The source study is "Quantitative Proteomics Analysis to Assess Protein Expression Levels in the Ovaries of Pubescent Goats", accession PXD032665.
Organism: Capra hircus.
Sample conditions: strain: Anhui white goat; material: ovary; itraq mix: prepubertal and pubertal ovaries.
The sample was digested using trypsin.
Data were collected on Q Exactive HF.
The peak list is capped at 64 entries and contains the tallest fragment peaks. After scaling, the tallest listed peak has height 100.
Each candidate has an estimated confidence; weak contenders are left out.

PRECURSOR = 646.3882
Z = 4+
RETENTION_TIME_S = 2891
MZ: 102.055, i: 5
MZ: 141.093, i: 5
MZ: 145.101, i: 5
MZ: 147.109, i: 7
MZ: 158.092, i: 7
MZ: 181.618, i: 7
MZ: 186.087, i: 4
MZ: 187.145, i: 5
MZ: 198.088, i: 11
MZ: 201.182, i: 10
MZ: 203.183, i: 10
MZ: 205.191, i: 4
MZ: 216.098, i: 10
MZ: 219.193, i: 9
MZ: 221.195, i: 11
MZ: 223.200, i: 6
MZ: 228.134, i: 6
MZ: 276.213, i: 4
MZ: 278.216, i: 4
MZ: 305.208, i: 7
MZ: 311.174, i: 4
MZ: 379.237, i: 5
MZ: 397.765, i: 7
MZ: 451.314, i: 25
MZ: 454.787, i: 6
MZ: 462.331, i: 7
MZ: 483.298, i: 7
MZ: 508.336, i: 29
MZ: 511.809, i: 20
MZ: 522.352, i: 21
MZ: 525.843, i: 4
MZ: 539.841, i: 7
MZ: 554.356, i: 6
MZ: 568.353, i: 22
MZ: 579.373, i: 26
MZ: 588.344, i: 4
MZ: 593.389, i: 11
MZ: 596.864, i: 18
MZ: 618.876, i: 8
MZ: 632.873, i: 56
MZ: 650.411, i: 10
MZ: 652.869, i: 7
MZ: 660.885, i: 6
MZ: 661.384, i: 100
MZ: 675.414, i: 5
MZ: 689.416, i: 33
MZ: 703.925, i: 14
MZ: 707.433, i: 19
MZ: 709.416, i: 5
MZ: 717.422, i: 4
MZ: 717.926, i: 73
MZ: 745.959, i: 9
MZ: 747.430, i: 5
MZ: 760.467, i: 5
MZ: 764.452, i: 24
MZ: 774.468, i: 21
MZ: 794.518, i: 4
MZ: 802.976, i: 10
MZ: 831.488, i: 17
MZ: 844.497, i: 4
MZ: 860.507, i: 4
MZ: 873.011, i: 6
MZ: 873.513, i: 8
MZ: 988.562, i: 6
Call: (itraq8)-K(itraq8)NNLGE(cam)LINTLNAAK(itraq8)
How sure: 30%
Precursor neutral mass: 2581.524 Da
Fragment assignments:
- 661.384: b6²⁺
- 717.926: b7²⁺
- 451.314: y1
- 568.353: b5²⁺
- 774.468: b8²⁺
- 522.352: y2
- 707.433: y4
- 831.488: b9²⁺
- 198.088: internal-NT-H2O
- 593.389: y3
- 216.098: internal-NT
- 873.513: b10-H2O²⁺+i
- 652.869: b6-NH3²⁺
- 539.841: b4²⁺
- 158.092: internal-NA-CO
- 483.298: b3²⁺
- 873.011: b10-H2O²⁺
- 228.134: internal-NL
- 709.416: b7-NH3²⁺
- 186.087: internal-NA